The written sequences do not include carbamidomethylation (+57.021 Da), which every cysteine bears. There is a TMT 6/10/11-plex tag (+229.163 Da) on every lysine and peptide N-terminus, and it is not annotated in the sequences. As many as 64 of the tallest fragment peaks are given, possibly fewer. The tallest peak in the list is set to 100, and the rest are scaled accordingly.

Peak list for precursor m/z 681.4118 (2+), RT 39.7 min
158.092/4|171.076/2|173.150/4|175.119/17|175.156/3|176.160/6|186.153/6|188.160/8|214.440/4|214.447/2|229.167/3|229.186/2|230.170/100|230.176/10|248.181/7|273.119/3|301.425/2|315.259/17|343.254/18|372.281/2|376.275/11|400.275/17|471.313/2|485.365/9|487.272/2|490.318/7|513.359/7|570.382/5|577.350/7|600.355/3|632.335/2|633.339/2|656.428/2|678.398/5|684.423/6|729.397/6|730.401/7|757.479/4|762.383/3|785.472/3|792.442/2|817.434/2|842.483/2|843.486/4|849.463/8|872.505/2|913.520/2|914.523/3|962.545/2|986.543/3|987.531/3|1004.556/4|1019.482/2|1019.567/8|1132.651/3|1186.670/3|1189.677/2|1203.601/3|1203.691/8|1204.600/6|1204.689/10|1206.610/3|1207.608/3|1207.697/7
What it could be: {"LGLGNTSNK": 0.99}
Mods: only the fixed ones
Chemical formula: C53[13C]8H106N14[15N]2O18
Monoisotopic mass: 1360.8080 Da
Precursor error: +0.8 ppm
Share of listed intensity explained: 58%
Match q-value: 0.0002
Protein's organism: Mus musculus
Residues the ladder does not order: none
Fragment assignments: 230.170 whole tag; 343.254 b1+; 400.275 b2+; 315.259 a1+; 376.275 y1+; 485.365 a3+; 849.463 y6+; 1019.567 y8+; 577.350 y3+; 513.359 b3+; 490.318 y2+; 684.423 b5+; 570.382 b4+; 678.398 y4+; 757.479 a6+; 986.543 b8+; 785.472 b6+; 273.119 int GNT; 792.442 y5+; 872.505 b7+; 372.281 a2+; 962.545 y7+; 656.428 a5+

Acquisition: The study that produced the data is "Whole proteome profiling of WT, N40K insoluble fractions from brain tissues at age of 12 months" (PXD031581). Material from Mus musculus was analysed. Recorded for this sample: run type: fraction series; material: hippocampus; time: 12 months of age; extract: RIPA-insoluble fraction (8 M urea, 2% SDS); tmt mix: wild type and N40K transgenic; fraction: 25. Proteolysis: trypsin. Which instrument and fragmentation? Q Exactive HF and HCD.